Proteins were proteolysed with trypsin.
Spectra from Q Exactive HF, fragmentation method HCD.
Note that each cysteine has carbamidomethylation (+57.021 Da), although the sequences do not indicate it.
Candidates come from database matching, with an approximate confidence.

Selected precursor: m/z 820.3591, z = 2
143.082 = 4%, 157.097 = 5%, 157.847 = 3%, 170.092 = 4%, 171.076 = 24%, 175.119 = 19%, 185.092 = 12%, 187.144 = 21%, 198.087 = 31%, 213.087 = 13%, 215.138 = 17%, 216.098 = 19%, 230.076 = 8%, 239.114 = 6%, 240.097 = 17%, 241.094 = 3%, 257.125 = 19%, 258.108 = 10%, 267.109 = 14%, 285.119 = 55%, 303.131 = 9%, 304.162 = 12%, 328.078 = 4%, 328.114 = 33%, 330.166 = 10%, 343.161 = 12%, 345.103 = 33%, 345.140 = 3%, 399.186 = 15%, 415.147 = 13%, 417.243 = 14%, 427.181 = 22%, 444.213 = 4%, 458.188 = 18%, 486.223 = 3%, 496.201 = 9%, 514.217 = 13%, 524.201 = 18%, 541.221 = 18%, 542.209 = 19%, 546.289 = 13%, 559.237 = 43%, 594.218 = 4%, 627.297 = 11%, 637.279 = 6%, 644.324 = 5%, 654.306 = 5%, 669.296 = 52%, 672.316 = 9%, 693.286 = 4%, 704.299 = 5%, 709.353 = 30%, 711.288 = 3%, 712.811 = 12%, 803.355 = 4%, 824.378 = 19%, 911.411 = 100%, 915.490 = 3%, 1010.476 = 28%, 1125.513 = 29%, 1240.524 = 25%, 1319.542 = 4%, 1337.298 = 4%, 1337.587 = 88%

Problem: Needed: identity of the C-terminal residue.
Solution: That is arginine (R).

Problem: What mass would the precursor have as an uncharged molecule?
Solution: The expression (m/z − 1.00728) × 2 evaluates to 1638.704 Da.

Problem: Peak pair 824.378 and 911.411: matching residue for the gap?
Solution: The spacing comes out at 87.033. That corresponds to serine (S), residue mass 87.032.

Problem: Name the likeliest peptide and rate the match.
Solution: GGTSPDDVSDYEIER [near certain]

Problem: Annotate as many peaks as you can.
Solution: y1 = 175.119 | y2 = 304.162 | y3 = 417.243 | y4 = 546.289 | y5 = 709.353 | y6 = 824.378 | y7 = 911.411 | y8 = 1010.476 | y9 = 1125.513 | y10 = 1240.524 | y11 = 1337.587 | y11++ = 669.296 | y12++ = 712.811 | b3 = 216.098 | b4 = 303.131 | y12-NH3++ = 704.299 | b3-H2O = 198.087 | b4-H2O = 285.119 | b8-H2O = 711.288 | int(SP-CO) = 157.097 | int(SP) = 185.092 | int(PD) = 213.087 | int(PDD) = 328.114 | int(GTSP) = 343.161 | int(SPDD) = 415.147 | int(PDDV) = 427.181 | int(PDDVS) = 514.217

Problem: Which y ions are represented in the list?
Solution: y1, y2, y3, y4, y5, y6, y7, y8, y9, y10, y11 and y12.

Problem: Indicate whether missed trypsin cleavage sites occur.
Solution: No missed cleavages.

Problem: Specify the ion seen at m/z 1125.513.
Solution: The peak at m/z 1125.513 comes from y9, that is, the last 9 residues (DVSDYEIER), charge 1+.

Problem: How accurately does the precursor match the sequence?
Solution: Computed m/z 820.3577, giving +1.7 ppm error.